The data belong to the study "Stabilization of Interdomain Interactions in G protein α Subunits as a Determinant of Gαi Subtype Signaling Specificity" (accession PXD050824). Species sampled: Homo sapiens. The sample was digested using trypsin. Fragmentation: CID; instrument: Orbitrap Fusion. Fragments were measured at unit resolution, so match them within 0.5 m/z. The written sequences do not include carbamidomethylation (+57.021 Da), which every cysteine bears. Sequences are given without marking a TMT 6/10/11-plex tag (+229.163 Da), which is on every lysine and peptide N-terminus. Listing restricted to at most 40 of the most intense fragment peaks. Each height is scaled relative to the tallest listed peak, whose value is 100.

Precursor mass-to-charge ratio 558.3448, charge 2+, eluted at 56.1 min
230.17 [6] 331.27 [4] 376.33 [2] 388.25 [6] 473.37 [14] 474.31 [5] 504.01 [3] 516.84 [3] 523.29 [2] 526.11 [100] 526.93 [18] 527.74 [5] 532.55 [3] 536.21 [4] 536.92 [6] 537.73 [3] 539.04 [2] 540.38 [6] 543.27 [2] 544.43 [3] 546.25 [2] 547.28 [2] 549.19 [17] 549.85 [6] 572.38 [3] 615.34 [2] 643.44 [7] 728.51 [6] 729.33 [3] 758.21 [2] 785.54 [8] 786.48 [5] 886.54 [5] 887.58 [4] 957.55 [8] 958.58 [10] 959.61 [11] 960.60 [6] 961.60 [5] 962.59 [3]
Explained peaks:
- 376.33: y1+ +K
- 473.37: y2+ +P
- 544.43: y3+ +A
- 728.51: y5+ +PS
- 785.54: y6+ +G
- 331.27: b1+ +T
- 388.25: b2+ +G
- 572.38: b4+ +PS
- 643.44: b5+ +A
- 549.19: precursor-H2O++
- 474.31: y2+ M+1
- 729.33: y5+ M+1
- 786.48: y6+ M+1
Best hit: TGPSAPK
Reliability: good, 95%
Precursor error: -0.1 ppm; Share of listed intensity explained: 26%; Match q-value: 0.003; Protein: Atrial natriuretic peptide receptor 2 (NPR2, P20594); Taxon: Homo sapiens; Stretches of unproven order: P3-S4